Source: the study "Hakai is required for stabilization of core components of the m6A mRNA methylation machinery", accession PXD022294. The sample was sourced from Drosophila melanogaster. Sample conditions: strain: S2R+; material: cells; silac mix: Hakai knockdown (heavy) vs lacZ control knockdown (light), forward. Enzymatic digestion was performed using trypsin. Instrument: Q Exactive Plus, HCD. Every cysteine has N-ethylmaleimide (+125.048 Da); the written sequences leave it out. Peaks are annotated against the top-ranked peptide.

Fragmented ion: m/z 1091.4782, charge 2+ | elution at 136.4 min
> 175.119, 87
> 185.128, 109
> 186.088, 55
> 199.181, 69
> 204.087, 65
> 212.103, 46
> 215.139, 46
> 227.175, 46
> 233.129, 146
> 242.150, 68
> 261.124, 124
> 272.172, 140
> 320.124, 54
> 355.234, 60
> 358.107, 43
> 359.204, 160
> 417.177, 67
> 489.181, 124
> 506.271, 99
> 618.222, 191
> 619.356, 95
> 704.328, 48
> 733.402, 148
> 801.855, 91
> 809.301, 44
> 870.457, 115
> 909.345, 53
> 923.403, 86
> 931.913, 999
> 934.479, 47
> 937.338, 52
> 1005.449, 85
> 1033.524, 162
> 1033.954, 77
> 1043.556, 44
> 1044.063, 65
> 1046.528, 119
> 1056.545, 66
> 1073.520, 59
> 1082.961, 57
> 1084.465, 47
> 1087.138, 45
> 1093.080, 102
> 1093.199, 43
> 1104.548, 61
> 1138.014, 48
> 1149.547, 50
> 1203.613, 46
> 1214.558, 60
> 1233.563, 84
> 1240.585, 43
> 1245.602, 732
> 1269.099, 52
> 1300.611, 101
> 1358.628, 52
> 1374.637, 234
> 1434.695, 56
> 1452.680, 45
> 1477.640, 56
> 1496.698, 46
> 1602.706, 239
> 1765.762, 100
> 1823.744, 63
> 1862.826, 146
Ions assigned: 175.119 is y1; 272.172 is y2; 359.204 is y3; 506.271 is y4; 619.356 is y5; 733.402 is y6; 870.457 is y7; 1033.524 is y8; 1245.602 is y10; 1374.637 is y11; 1602.706 is y12; 801.855 is y12(2+); 1765.762 is y13; 1862.826 is y14; 931.913 is y14(2+); 1005.449 is y15(2+); 1033.954 is y16(2+); 320.124 is b3; 417.177 is b4; 937.338 is b7; 1823.744 is b14; 923.403 is y14-17(2+); 909.345 is a7; 1082.961 is precursor-17(2+); 233.129 is int PY-28; 261.124 is int PY; 358.107 is int CE; 489.181 is int PYC; 618.222 is int PYCE
Sequence: DGFPYCEPDYHNLFSPR
How sure: near certain, 99%
Calculated monoisotopic mass: 2180.9262 Da
Precursor mass error: +7.2 ppm
Backbone bonds with an ion: 15 of 16
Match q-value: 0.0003
Neutral mass: 2180.942 Da